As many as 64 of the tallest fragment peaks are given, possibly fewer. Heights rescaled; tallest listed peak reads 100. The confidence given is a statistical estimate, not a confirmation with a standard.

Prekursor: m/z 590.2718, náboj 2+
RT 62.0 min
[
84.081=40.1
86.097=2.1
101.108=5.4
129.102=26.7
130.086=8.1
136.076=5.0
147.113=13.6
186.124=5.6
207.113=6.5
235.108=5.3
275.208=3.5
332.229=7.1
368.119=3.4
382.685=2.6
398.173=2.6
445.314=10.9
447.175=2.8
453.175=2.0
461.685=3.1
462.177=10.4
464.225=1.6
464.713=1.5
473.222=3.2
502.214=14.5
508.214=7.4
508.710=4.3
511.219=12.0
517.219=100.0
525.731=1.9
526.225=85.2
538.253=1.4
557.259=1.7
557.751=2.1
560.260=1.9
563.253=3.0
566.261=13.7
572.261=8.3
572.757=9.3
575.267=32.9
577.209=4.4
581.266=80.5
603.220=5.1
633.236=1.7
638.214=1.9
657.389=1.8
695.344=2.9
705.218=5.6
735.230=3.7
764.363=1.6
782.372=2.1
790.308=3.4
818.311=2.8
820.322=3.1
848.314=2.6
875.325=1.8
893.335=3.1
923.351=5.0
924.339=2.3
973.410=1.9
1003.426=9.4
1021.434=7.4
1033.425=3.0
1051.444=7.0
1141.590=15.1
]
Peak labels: 147.113 -> y1; 275.208 -> y2; 332.229 -> y3; 445.314 -> y4; 695.344 -> y6; 782.372 -> y7; 473.222 -> y8^2; 235.108 -> b2; 398.173 -> b3; 735.230 -> b6; 848.314 -> b7; 1033.425 -> b9; 517.219 -> b9^2; 129.102 -> y1-18; 130.086 -> y1-17; 764.363 -> y7-18; 382.685 -> y7-18^2; 464.713 -> y8-17^2; 508.214 -> b9-18^2; 508.710 -> b9-17^2; 207.113 -> a2; 820.322 -> a7; 581.266 -> precursor-18^2; 186.124 -> internal-GK; 84.081 -> imm. K-17; 86.097 -> imm. L/I; 101.108 -> imm. K; 136.076 -> imm. Y
Proposed peptide: SFYSPDIGKK, carrying a calcium ion in place of two protons (+37.947 Da) at an undetermined site
Reliability: highly likely

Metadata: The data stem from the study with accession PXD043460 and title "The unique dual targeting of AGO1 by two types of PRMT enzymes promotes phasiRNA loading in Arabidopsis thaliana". Species: Arabidopsis thaliana. The sample: extract: in-gel trypsin digest. The enzyme used for digestion was trypsin. Acquisition instrument: Q Exactive.